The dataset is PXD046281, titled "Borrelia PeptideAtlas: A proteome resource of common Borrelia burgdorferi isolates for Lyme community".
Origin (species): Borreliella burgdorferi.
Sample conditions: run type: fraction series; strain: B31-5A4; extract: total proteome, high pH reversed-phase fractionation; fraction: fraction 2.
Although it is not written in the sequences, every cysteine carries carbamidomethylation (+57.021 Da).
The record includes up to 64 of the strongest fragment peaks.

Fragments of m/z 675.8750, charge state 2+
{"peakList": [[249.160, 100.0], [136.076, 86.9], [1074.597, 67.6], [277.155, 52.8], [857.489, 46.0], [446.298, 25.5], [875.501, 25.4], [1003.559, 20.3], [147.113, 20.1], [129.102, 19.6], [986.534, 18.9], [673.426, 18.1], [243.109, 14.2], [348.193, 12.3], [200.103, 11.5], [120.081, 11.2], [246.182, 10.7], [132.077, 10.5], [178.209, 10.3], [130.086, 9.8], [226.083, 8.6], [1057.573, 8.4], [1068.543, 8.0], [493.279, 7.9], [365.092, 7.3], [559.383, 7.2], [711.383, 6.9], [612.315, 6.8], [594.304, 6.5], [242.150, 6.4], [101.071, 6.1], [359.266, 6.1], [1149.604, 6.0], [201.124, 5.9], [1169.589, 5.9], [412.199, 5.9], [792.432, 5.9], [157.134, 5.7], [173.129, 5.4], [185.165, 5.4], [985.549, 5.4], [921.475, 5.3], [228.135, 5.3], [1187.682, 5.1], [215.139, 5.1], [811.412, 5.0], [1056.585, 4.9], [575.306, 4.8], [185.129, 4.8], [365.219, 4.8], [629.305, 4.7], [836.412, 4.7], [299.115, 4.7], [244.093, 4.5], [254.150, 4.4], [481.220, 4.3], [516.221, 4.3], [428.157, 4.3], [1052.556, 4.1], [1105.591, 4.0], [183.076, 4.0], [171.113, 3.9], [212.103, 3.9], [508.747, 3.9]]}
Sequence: YLAQW[+15.9949]NISLVK
Conf.: near certain
Lower-ranked matches: none in contention
Mods: oxidation on W5
Formula: C64H99N15O17
Calculated mass: 1349.7343 Da
Mass error: +0.8 ppm
Explained intensity: 75%
Precursor neutral mass: 1349.735 Da
Peak identities:
| m/z | ion |
|---|---|
| 147.113 | y(1) |
| 246.182 | y(2) |
| 359.266 | y(3) |
| 446.298 | y(4) |
| 559.383 | y(5) |
| 673.426 | y(6) |
| 875.501 | y(7) |
| 1003.559 | y(8) |
| 1074.597 | y(9) |
| 1187.682 | y(10) |
| 277.155 | b(2) |
| 348.193 | b(3) |
| 129.102 | y(1)-H2O |
| 130.086 | y(1)-NH3 |
| 857.489 | y(7)-H2O |
| 985.549 | y(8)-H2O |
| 986.534 | y(8)-NH3 |
| 493.279 | y(8)-H2O^2 |
| 1056.585 | y(9)-H2O |
| 1057.573 | y(9)-NH3 |
| 249.160 | a(2) |
| 157.134 | LA-CO internal |
| 173.129 | IS-CO internal |
| 185.129 | LA internal |
| 200.103 | AQ internal |
| 201.124 | IS internal |
| 228.135 | NI internal |
| 516.221 | AQW[+15.9949]N internal |
| 101.071 | immonium Q |
| 136.076 | immonium Y |